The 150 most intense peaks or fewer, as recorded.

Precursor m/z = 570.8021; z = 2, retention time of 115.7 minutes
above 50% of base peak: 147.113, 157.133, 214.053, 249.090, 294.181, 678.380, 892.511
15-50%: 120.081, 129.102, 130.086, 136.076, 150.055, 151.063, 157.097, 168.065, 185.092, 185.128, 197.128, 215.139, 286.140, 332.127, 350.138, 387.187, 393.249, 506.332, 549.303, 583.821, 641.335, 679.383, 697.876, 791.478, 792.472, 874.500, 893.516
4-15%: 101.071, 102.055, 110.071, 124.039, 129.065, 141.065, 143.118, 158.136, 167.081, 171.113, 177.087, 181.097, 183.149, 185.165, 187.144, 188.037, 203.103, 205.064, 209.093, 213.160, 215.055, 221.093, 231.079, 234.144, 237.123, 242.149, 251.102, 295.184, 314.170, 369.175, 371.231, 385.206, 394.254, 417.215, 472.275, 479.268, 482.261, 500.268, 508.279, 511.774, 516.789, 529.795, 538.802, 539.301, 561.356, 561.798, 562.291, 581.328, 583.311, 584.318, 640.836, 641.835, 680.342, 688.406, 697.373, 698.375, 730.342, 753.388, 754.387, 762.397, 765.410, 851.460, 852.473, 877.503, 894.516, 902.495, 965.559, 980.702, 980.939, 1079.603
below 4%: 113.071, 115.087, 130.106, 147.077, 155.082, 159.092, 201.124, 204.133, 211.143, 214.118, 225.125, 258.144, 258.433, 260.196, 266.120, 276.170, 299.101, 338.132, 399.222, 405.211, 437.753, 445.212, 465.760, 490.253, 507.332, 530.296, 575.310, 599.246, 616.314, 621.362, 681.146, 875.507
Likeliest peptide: TM(ox)TLGDIVFK 99%
Chemical formula: C51H85N11O16S | Share of listed intensity explained: 45% | Bond coverage: 8 of 9 | From protein: Fatty acid-binding protein, liver (FABP1, P07148) | Residues: 112-121 | Neutral mass: 1139.590 Da | Order taken from the database: T1-M2
Peak labels: 147.113 = y1; 294.181 = y2; 393.249 = y3; 506.332 = y4; 621.362 = y5; 678.380 = y6; 892.511 = y8; 249.090 = b2; 350.138 = b3; 129.102 = y1-H2O; 130.086 = y1-NH3; 276.170 = y2-H2O; 874.500 = y8-H2O; 437.753 = y8-H2O²⁺; 185.092 = b2-CH4SO; 231.079 = b2-H2O; 286.140 = b3-CH4SO; 332.127 = b3-H2O; 399.222 = b4-CH4SO; 445.212 = b4-H2O; 730.342 = b7-H2O; 221.093 = a2; 538.802 = parent-CH4SO²⁺; 561.798 = parent-H2O²⁺; 562.291 = parent-NH3²⁺; 385.206 = int(GDIV); 387.187 = int(TLGD); 120.081 = F immonium; 130.106 = y1-H2O iso1; 295.184 = y2 iso1; 394.254 = y3 iso1; 507.332 = y4 iso1; 539.301 = parent-CH4SO²⁺ iso1; 679.383 = y6 iso1; 875.507 = y8-H2O iso1; 893.516 = y8 iso1; 894.516 = y8 iso2

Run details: Sample organism: Homo sapiens. The sample: method: Q Exactive, LC-MS/MS. Ions fragmented via HCD.